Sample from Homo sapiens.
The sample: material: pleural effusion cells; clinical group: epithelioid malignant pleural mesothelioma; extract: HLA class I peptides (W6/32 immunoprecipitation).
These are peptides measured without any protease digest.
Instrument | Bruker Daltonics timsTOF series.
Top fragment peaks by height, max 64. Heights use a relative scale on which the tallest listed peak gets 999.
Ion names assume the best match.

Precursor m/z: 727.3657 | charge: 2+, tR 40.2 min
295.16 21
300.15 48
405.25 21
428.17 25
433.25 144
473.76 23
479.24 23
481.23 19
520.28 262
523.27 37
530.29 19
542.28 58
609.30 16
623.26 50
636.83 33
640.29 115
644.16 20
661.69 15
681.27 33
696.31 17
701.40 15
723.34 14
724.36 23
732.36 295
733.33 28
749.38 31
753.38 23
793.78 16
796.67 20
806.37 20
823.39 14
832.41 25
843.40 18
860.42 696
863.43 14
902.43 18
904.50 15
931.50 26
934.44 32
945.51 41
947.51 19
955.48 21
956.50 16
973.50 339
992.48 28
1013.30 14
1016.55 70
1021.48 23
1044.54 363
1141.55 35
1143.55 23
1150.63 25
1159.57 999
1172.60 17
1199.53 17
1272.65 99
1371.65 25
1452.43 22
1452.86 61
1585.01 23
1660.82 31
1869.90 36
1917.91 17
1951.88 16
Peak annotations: 405.25 [a(3)], 428.17 [SPDQ internal], 433.25 [b(3)], 481.23 [y(4)], 520.28 [b(4)], 636.83 [b(11)^2], 640.29 [PDQLAD internal], 732.36 [b(6)], 832.41 [a(7)], 843.40 [b(7)-NH3], 860.42 [b(7)], 934.44 [y(8)], 945.51 [a(8)], 973.50 [b(8)], 1016.55 [a(9)], 1021.48 [y(9)], 1044.54 [b(9)], 1141.55 [b(10)-H2O], 1159.57 [b(10)], 1272.65 [b(11)]
Hits:
* RYISPDQLADLY	near certain
Elemental formula: C66H100N16O21
Calculated mass: 1452.7249 Da
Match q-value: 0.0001
Order not shown by the fragments: R1-I3, P5-D6